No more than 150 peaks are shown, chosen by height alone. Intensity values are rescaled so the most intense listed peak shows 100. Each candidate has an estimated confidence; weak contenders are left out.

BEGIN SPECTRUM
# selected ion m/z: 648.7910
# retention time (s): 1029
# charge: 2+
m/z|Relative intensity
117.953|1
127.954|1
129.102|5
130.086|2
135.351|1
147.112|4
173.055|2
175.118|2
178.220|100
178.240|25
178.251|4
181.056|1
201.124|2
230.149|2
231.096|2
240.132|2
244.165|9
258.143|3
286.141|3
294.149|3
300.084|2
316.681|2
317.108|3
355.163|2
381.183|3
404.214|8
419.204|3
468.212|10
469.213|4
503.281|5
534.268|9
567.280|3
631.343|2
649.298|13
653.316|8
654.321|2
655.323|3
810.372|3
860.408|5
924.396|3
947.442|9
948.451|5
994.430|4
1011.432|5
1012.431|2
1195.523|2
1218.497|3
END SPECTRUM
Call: DGLSNDQVSSM[+15.9949]K, probability 0.99
PTMs: oxidation on M11; Mass error: +0.8 ppm; Share of listed intensity explained: 32%; Bonds covered: 9 of 11; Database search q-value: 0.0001; Observed mass: 1295.567 Da; Order taken from the database: D1-G2, D6-Q7
Interpreted peaks:
y1	147.112
y2	294.149
y3	381.183
y4	468.212
y5	567.280
y7	810.372
y8	924.396
y9	1011.432
b2	173.055
b3	286.141
y1-H2O	129.102
y1-NH3	130.086
y2-CH4SO	230.149
y4-CH4SO	404.214
y5-CH4SO	503.281
y6-CH4SO	631.343
y8-CH4SO	860.408
y9-CH4SO	947.442
y9-NH3	994.430
b4-H2O	355.163
a3	258.143
y4+i	469.213
y9-CH4SO+i	948.451
y9+i	1012.431

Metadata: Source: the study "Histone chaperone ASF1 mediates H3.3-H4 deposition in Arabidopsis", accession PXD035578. The biological material was derived from Arabidopsis thaliana. The study asks whether the Arabidopsis histone chaperone ASF1 works with the HIRA (H3.3) or CAF-1 (H3.1) deposition pathway. Immunoprecipitation-mass spectrometry of tagged ASF1A and ASF1B from inflorescences identified interacting proteins, alongside genetic, chromatin and transcriptomic analyses of asf1 mutants. Sample details: strain: Col-0; method: IP-MS, 140 min gradient, Orbitrap. Proteins were digested with trypsin. The experiment used HCD for fragmentation.